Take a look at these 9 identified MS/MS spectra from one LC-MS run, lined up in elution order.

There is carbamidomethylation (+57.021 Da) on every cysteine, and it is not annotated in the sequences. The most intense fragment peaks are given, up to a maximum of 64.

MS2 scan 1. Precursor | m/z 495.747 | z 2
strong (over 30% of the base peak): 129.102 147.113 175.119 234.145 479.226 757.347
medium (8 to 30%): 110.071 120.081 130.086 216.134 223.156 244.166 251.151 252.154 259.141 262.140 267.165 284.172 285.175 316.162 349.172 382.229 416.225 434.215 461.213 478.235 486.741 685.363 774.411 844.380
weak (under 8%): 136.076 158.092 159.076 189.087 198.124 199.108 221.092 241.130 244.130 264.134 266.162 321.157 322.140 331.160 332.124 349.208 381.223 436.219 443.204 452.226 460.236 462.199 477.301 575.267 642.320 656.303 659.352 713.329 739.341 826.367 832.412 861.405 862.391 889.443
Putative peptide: TGTRPEDSK
Confidence: very high
Annotated peaks: 129.102 = y1-18 | 130.086 = y1-17 | 147.113 = y1 | 159.076 = b2 | 216.134 = y2-18 | 234.145 = y2 | 331.160 = y3-18 | 349.172 = y3 | 416.225 = b4 | 436.219 = y8-18^2+ | 486.741 = precursor-18^2+ | 575.267 = y5 | 642.320 = b6 | 739.341 = b7-18 | 757.347 = b7 | 826.367 = b8-18 | 832.412 = y7 | 844.380 = b8 | 889.443 = y8

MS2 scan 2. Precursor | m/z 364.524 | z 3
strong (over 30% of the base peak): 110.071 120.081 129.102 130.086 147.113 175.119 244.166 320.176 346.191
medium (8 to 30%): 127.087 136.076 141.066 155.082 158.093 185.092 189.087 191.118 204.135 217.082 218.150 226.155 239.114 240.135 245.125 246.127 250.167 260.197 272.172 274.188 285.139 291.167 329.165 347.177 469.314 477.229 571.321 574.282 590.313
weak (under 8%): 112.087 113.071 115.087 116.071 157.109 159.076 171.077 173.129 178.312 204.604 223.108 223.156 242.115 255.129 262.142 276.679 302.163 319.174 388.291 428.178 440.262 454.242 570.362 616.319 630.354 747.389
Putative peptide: KSEDDEKLK
Confidence: high
Annotated peaks: 129.102 = y1-18 | 130.086 = y1-17 | 147.113 = y1 | 250.167 = y4-18^2+ | 260.197 = y2 | 388.291 = y3 | 747.389 = y6

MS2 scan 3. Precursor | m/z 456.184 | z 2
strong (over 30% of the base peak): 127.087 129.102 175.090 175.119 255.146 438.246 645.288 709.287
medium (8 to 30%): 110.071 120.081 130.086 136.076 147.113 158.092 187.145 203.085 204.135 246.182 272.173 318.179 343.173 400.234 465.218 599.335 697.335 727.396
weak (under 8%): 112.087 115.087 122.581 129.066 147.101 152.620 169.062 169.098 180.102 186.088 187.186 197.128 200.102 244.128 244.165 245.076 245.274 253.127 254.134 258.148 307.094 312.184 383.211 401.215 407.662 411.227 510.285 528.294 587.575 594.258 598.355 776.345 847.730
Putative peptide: AMDEM[+15.9949]NGK
Confidence: very high
Annotated peaks: 129.102 = y1-18 | 130.086 = y1-17 | 147.113 = y1 | 175.090 = a2 | 203.085 = b2 | 204.135 = y2 | 318.179 = y3 | 401.215 = y4-64 | 465.218 = y4 | 594.258 = y5 | 645.288 = y6-64 | 709.287 = y6

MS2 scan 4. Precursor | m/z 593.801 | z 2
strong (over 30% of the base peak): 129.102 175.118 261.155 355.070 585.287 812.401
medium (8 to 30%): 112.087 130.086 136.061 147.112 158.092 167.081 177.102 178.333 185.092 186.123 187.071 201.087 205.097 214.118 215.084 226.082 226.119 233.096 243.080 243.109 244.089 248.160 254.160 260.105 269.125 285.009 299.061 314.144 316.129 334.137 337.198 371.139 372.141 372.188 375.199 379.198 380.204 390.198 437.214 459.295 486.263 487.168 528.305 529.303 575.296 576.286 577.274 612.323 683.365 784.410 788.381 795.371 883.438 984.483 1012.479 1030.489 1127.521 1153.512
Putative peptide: RAQQQAEAER
Confidence: very high
Annotated peaks: 112.087 = imm. R-17 | 158.092 = y1-17 | 175.118 = y1 | 375.199 = y3 | 585.287 = precursor-17^2+ | 612.323 = b5 | 683.365 = b6 | 784.410 = a7 | 795.371 = b7-17 | 812.401 = b7 | 883.438 = b8 | 984.483 = a9 | 1012.479 = b9 | 1030.489 = y9

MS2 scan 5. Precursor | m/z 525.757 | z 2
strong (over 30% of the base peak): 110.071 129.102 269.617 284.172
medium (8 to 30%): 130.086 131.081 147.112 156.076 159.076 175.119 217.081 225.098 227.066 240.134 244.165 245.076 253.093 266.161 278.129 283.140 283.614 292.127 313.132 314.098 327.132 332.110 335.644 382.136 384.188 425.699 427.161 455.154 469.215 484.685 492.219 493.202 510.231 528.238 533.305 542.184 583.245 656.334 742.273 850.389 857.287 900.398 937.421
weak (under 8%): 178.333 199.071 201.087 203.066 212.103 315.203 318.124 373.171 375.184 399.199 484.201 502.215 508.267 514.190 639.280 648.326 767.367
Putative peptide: LSSDDKTER
Confidence: high
Annotated peaks: 175.119 = y1 | 373.171 = y6-18^2+ | 425.699 = y7^2+ | 469.215 = y8^2+ | 533.305 = y4 | 648.326 = y5 | 850.389 = y7 | 937.421 = y8
Probable co-eluting peptide: KDDSHSAEDSEDEKEDHK (4+), giving 147.112 = y1 | 284.172 = y2 | 399.199 = y3 | 528.238 = y4 | 583.245 = b5 | 656.334 = y5 | 900.398 = y7

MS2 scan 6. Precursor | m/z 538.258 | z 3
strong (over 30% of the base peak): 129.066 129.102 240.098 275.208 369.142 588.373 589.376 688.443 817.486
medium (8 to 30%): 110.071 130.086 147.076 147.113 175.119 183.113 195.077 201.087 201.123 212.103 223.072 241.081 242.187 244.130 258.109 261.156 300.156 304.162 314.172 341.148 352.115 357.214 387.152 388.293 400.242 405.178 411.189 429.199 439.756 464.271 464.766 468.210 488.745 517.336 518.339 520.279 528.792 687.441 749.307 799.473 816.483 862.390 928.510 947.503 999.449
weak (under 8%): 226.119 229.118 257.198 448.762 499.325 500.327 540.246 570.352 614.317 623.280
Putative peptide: KPSDSVHITNDDER
Confidence: high
Annotated peaks: 110.071 = imm. H | 175.119 = y1 | 304.162 = y2 | 411.189 = b4-17 | 614.317 = b6 | 749.307 = y6 | 862.390 = y7 | 947.503 = b9-18 | 999.449 = y8
Probable co-eluting peptide: EQEVAELKK (2+), giving 147.113 = y1 | 258.109 = b2 | 275.208 = y2 | 387.152 = b3 | 388.293 = y3 | 517.336 = y4 | 588.373 = y5 | 687.441 = y6 | 816.483 = y7

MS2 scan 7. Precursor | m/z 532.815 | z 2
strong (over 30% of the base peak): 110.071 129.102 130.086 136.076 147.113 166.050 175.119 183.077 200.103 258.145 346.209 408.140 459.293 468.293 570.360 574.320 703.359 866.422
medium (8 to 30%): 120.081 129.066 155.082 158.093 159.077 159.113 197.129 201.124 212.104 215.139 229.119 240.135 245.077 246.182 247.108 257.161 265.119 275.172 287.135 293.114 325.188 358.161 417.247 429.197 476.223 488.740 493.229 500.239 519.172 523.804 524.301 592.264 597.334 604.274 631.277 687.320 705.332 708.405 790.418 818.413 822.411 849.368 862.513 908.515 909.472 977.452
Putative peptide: RPLTEPPVR
Confidence: high
Annotated peaks: 158.093 = y1-17 | 175.119 = y1 | 257.161 = y2-17 | 468.293 = b4 | 523.804 = precursor-18^2+ | 524.301 = precursor-17^2+ | 597.334 = b5 | 908.515 = y8
Probable co-eluting peptide: AQYEDIAQK (2+), giving 147.113 = y1 | 200.103 = b2 | 275.172 = y2 | 346.209 = y3 | 459.293 = y4 | 574.320 = y5 | 703.359 = y6 | 866.422 = y7

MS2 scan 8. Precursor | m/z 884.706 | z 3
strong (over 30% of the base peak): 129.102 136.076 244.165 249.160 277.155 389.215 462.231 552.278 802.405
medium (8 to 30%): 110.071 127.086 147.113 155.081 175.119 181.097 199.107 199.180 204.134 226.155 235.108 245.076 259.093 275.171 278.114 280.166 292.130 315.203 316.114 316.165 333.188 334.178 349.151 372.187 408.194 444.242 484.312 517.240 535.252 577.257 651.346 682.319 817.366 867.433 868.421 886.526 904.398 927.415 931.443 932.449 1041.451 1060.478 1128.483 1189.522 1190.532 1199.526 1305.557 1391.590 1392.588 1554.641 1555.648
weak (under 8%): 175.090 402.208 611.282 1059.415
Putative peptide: YLMAGPGSSSEEDEASHSGGSGDEAPK
Confidence: high
Annotated peaks: 110.071 = imm. H | 129.102 = y1-18 | 136.076 = imm. Y | 147.113 = y1 | 226.155 = y2-18 | 244.165 = y2 | 249.160 = a2 | 277.155 = b2 | 315.203 = y3 | 316.114 = int. DEA | 408.194 = b3 | 444.242 = y4 | 817.366 = y9 | 904.398 = y10 | 1041.451 = y11 | 1128.483 = y12 | 1199.526 = y13 | 1554.641 = y16-18

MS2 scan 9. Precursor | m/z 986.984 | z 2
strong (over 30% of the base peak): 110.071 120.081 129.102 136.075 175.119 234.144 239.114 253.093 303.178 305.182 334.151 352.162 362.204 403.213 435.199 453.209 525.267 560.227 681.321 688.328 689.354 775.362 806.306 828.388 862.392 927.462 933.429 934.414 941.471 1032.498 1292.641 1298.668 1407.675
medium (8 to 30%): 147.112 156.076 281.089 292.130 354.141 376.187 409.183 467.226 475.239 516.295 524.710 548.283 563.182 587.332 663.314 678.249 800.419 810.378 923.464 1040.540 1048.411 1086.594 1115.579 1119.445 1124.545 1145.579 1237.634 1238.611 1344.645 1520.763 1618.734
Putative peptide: LLQNCNDDSLNVALPMR
Confidence: high
Annotated peaks: 175.119 = y1 | 403.213 = y3 | 516.295 = y4 | 587.332 = y5 | 1115.579 = y10 | 1344.645 = y12 | 1618.734 = y14

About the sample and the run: Species: Homo sapiens. Experimental condition: strain: HEK293T; material: cells; genotype: overexpression of Flag-tagged Amuc_2172; treatment: bait: Flag-Amuc_2172; extract: anti-Flag immunoprecipitation. The protease used was trypsin. Instrument = Orbitrap Fusion Lumos; fragmentation = HCD.